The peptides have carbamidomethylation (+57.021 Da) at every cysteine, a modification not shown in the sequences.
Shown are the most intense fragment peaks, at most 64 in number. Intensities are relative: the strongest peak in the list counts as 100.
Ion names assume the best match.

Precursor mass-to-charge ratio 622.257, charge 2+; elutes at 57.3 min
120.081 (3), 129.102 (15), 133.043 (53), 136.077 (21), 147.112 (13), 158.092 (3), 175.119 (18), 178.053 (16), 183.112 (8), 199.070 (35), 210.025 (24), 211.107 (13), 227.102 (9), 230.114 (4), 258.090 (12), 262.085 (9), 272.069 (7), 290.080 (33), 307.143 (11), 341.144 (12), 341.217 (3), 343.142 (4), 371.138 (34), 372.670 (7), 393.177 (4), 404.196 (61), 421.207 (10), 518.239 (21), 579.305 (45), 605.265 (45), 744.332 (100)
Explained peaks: {"y1": 147.112, "y2": 307.143, "y3": 404.196, "y4": 518.239, "y6": 744.332, "y6(2+)": 372.670, "b2": 211.107, "b3": 371.138, "y1-18": 129.102, "a2": 183.112, "a3": 343.142, "int. EP": 227.102, "int. PC": 258.090, "int. CE-28": 262.085, "int. CE-18": 272.069, "int. CE": 290.080, "int. PEN": 341.144, "immonium C(cam)": 133.043}
Candidates:
1. [Gln->pyro-Glu]-QVCEPENPCK | 99%
Chemical formula: C50H78N14O19S2; Calculated monoisotopic mass: 1242.5009 Da; Intensity explained: 65%; Bonds covered: 7 of 9; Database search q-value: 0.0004; Source protein: Thrombospondin-2 (THBS2, P35442); Position in protein: 644-653; Taxon: Homo sapiens; Precursor neutral mass: 1242.499 Da; Stretches of unproven order: Q1-V2, P5-E6

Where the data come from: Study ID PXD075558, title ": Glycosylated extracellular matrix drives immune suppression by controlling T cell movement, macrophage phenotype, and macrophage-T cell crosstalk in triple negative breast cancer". Species: Homo sapiens. The peptides come from proteins digested with trypsin. Instrument | Q Exactive.